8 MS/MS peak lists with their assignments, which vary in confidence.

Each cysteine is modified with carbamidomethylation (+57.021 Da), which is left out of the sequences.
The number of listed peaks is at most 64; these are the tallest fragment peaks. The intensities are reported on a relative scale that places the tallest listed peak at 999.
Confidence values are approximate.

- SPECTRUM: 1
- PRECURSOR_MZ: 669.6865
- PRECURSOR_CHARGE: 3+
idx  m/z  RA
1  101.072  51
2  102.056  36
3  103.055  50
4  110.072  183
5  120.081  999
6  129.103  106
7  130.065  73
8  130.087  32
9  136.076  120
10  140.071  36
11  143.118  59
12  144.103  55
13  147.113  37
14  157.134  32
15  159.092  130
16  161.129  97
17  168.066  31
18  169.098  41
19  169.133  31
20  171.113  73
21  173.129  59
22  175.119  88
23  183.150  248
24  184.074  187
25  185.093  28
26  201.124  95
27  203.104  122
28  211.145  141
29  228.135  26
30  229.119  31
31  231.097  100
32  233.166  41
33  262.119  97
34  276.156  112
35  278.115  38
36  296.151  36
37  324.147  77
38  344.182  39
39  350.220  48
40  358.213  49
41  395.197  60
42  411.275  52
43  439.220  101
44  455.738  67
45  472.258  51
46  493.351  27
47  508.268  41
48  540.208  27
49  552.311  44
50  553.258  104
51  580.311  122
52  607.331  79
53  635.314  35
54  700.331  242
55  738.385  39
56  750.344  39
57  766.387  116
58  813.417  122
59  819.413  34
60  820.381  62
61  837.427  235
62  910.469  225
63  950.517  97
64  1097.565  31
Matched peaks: no assignments
Candidate sequences: no peptide assigned

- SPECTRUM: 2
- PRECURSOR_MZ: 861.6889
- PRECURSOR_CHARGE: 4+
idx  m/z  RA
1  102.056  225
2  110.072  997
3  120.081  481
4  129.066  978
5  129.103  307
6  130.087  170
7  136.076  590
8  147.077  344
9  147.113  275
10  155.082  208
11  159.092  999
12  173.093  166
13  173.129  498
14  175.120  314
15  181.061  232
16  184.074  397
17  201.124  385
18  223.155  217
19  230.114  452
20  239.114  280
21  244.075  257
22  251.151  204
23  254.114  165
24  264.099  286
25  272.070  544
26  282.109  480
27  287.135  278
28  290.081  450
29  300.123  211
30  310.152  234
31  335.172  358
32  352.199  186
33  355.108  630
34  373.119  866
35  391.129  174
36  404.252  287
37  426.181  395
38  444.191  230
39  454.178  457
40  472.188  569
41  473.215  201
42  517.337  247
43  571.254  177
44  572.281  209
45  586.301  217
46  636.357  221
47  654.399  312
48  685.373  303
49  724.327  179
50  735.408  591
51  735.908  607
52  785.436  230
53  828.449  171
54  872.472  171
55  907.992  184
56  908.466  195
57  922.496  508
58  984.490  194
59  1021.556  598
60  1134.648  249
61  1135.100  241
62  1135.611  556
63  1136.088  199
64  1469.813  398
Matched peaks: 147.113 is y1 +K; 404.252 is y4 +GTV; 517.337 is y5 +L; 654.399 is y6 +H; 785.436 is y7 +M; 922.496 is y8 +H; 1021.556 is y9 +V; 1134.648 is y10 +L; 636.357 is y11^2 +H; 1469.813 is y13 +PT; 735.408 is y13^2; 828.449 is y14^2 +W; 1135.100 is y20^2; 290.081 is b2 +EC; 391.129 is b3 +T; 129.103 is y1-H2O; 130.087 is y1-NH3; 272.070 is b2-H2O; 373.119 is b3-H2O; 472.188 is b4-H2O; 571.254 is b5-H2O; 102.056 is a1; 155.082 is internal AT-H2O; 173.093 is internal AT; 173.129 is internal TV-CO; 201.124 is internal TV; 223.155 is internal HI-CO; 239.114 is internal TH; 251.151 is internal HI; 310.152 is internal ATH; 352.199 is internal THI; 473.215 is internal YATH; 110.072 is H immonium; 136.076 is Y immonium; 159.092 is W immonium; 735.908 is y13^2+i; 1135.611 is y20^2+i
Candidate sequences:
1. ECTVVYATHILDNLASWPTHLVHMHLGTVK at M+1: more likely than not, 80%
2. ECTVVYATHILDN(+0.98)LASWPTHLVHMHLGTVK: less likely, 5%

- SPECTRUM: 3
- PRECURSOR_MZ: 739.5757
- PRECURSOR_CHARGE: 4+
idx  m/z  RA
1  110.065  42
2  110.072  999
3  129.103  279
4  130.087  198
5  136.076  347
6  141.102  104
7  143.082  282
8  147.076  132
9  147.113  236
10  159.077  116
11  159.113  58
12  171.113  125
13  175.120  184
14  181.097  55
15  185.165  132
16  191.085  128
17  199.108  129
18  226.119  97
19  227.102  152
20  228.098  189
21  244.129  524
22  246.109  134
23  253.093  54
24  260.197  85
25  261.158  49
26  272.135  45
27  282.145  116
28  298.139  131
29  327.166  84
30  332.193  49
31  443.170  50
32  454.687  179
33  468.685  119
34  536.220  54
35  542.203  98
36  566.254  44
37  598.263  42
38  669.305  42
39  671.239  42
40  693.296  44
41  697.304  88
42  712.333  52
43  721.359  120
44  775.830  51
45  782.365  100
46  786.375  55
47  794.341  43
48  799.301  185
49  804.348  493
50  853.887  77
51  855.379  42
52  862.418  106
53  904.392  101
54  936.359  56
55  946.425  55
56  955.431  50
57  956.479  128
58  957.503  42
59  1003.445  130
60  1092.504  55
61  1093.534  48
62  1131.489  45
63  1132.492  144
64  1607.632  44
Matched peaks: 147.113 is y1 +K; 260.197 is y2 +L; 786.375 is y6; 956.479 is y8 +GI; 1093.534 is y9 +H; 542.203 is b5; 671.239 is b6 +E; 799.301 is b7 +Q; 936.359 is b8 +H; 468.685 is b8^2; 129.103 is y1-H2O; 130.087 is y1-NH3; 191.085 is a2; 110.072 is H immonium; 136.076 is Y immonium
Candidate sequences:
1. SMDHAEQHYFNSYNHHGIHEEMLK at M+1: about even, 60%
2. SMDHAEQHYFN(+0.98)SYNHHGIHEEMLK: less likely, 15%
3. SMDHAEQHYFNSYN(+0.98)HHGIHEEMLK: less likely, 15%

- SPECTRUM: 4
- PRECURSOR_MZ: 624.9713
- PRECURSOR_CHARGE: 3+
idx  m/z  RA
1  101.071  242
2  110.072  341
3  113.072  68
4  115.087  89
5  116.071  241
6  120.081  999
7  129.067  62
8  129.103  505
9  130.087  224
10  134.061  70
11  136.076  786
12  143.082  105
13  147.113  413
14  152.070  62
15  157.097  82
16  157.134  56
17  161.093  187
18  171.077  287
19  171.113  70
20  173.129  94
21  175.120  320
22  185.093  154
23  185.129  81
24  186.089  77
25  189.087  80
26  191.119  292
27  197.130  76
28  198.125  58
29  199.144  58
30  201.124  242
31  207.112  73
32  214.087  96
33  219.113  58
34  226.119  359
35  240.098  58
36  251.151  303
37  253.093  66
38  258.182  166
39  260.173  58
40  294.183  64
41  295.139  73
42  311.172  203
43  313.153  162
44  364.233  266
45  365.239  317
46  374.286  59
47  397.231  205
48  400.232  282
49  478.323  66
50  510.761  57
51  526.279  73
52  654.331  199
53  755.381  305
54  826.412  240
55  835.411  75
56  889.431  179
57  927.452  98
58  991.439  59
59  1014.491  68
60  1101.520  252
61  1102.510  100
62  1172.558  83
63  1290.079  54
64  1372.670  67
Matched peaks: 260.173 is y2 +AR(+14.02); 397.231 is y3 +H; 526.279 is y4 +E; 654.331 is y5 +Q; 755.381 is y6 +T; 826.412 is y7 +A; 927.452 is y8 +T; 1014.491 is y9 +S; 1101.520 is y10 +S; 1172.558 is y11 +A; 1372.670 is y13 +SL; 189.087 is b2 +TS; 171.077 is b2-H2O; 161.093 is a2; 101.071 is Q immonium; 110.072 is H immonium
Candidate sequences:
1. TSSPQSLASSTATQEHAR(+14.02): less likely, 35%
2. TSSPQSLASSTATQE(+14.02)HAR: less likely, 35%
3. none of these: less likely, 30%

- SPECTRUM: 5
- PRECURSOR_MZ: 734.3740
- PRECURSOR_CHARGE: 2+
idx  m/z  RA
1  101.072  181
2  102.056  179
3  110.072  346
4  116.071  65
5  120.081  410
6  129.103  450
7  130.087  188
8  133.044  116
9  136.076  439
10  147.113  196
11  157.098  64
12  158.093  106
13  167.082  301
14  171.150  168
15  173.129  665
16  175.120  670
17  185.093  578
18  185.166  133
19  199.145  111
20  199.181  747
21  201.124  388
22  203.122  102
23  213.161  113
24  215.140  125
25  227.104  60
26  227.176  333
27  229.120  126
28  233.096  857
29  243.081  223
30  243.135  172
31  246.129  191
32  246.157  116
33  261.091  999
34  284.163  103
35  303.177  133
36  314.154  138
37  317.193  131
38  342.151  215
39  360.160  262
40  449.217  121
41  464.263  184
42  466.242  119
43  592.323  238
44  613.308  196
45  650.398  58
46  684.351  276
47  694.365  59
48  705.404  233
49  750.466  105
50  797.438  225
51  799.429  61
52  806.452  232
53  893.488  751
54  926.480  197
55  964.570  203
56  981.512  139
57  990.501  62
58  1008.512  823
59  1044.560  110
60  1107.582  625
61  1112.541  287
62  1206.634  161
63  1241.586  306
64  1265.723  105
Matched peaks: 175.120 is y1 +R; 246.157 is y2 +A; 317.193 is y3 +A; 464.263 is y4 +F; 592.323 is y5 +Q; 705.404 is y6 +L; 806.452 is y7 +T; 893.488 is y8 +S; 1008.512 is y9 +D; 1107.582 is y10 +V; 261.091 is b2 +EM; 360.160 is b3 +V; 158.093 is y1-NH3; 990.501 is y9-H2O; 243.081 is b2-H2O; 342.151 is b3-H2O; 102.056 is a1; 233.096 is a2; 171.150 is internal VV-CO; 199.145 is internal VV; 215.140 is internal TL; 101.072 is Q immonium; 120.081 is F immonium
Candidate sequences:
1. EMVVDSTLQFAAR at M+1: almost certain, 99%
Modifications: none
Chemical formula: C63H103N17O21S
Theoretical neutral mass: 1465.7235 Da
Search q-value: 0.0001

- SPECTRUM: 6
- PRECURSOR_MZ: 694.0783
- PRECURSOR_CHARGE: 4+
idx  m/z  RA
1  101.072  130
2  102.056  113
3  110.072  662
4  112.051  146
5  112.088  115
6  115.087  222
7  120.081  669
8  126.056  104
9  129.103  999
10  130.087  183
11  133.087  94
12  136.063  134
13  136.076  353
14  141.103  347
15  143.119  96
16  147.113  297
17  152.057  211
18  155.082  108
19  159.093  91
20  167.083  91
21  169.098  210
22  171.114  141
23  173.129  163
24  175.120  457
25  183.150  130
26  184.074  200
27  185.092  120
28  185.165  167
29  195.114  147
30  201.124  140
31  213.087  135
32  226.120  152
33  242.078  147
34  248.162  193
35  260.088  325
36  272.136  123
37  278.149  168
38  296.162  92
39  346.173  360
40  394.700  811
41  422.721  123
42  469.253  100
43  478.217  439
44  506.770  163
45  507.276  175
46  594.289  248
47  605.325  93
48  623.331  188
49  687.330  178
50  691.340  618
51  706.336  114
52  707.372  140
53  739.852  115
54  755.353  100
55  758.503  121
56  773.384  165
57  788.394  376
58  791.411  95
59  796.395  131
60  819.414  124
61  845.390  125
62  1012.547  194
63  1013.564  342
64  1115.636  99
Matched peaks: 175.120 is y1 +R; 594.289 is y6; 691.340 is y7 +P; 346.173 is y7^2; 788.394 is y8 +P; 394.700 is y8^2; 272.136 is b2 +RD; 845.390 is b14^2; 478.217 is b4-H3PO4; 739.852 is b13-H3PO4^2; 796.395 is b14-H3PO4^2; 278.149 is internal PPT-H2O; 296.162 is internal PPT; 706.336 is internal PPPHYN; 110.072 is H immonium; 112.088 is R-NH3 immonium; 136.076 is Y immonium
Candidate sequences:
1. RDHS(+79.97)PPTPPPHYNLPPTPPSGSTSR at M+1: more likely than not, 80%
2. RDHSPPT(+79.97)PPPHYNLPPTPPSGSTSR at M+1: less likely, 10%

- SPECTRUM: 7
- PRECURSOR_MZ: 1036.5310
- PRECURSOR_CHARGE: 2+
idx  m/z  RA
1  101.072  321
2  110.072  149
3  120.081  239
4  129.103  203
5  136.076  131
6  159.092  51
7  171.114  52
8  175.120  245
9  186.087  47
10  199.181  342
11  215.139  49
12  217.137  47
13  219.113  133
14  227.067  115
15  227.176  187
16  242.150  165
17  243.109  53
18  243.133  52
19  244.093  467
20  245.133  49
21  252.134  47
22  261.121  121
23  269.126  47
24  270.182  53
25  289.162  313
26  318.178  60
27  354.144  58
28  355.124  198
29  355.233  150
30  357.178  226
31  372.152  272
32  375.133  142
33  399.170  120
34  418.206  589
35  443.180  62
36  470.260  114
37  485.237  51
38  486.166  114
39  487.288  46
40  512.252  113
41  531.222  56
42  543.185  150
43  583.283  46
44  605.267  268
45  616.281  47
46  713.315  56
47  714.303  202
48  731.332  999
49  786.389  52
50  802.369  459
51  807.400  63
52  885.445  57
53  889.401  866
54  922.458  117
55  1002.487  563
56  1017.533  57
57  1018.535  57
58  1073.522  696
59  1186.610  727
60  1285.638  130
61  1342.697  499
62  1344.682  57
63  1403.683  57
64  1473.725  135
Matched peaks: 175.120 is y1 +R; 289.162 is y2 +N; 418.206 is y3 +E; 731.332 is y6 +PTD; 802.369 is y7 +A; 889.401 is y8 +S; 1002.487 is y9 +L; 1073.522 is y10 +A; 1186.610 is y11 +L; 1342.697 is y13 +GV; 1473.725 is y14 +M; 227.176 is b2 +LL; 355.233 is b3 +Q; 470.260 is b4 +D; 786.389 is b7 +QMG; 885.445 is b8 +V; 713.315 is y6-H2O; 714.303 is y6-NH3; 199.181 is a2; 242.150 is internal LQ; 244.093 is internal QD; 270.182 is internal GVL; 357.178 is internal LQD; 372.152 is internal QDQ; 375.133 is internal DQM; 443.180 is internal PTDE; 485.237 is internal LQDQ; 101.072 is Q immonium
Candidate sequences:
1. LLQDQMGVLALSAPTDENR at M+1: almost certain, 99%
Modifications: none
Chemical formula: C87H147N25O31S
Theoretical neutral mass: 2070.0416 Da
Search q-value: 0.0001

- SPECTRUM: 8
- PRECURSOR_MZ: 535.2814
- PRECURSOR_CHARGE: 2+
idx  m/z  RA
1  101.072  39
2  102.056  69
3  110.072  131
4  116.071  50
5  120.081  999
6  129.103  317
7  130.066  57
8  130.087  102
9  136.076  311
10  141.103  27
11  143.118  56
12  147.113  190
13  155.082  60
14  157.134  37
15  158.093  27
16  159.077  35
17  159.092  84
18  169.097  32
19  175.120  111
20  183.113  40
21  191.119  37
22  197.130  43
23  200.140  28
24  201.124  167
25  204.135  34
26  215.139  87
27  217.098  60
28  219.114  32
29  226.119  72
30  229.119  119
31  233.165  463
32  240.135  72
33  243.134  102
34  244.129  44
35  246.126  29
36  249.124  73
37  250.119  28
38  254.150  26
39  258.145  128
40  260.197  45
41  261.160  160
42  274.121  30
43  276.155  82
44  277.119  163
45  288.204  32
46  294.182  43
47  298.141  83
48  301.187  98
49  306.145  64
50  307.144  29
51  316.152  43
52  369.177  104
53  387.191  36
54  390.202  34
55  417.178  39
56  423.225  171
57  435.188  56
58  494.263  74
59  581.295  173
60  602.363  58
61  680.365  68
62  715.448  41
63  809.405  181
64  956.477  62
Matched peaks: no assignments
Candidate sequences: no confident match

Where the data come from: The sample analysed here came from Neurospora crassa. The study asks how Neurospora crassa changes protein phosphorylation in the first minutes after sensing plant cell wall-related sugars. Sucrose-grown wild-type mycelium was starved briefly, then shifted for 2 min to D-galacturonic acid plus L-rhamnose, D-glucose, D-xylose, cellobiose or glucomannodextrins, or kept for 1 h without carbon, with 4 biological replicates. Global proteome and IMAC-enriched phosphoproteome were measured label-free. The proteins had been digested by trypsin. MS/MS acquired on Q Exactive.